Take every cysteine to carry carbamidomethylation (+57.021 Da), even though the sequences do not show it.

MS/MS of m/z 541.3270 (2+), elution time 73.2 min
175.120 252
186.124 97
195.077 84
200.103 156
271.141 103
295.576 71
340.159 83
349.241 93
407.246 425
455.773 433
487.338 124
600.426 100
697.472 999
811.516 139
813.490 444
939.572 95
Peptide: AAGANPIALKR
Confidence in the match: 50%
Lower-ranked matches: AAGANPIAIKR [50%]
Observed mass: 1080.639 Da
Marked peaks, assuming the first: [(175.120, "y(1)"), (487.338, "y(4)"), (600.426, "y(5)"), (697.472, "y(6)"), (349.241, "y(6)²⁺"), (811.516, "y(7)"), (939.572, "y(9)"), (200.103, "b(3)"), (271.141, "b(4)")]

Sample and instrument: Experimental condition: organism: Trichodesmium; material: colonies of mixed morphology; setting: open ocean surface, subtropical Atlantic; extract: SDS protein extract, tryptic digest. Proteolytic enzyme: trypsin. The mass spectrometer was Q Exactive HF.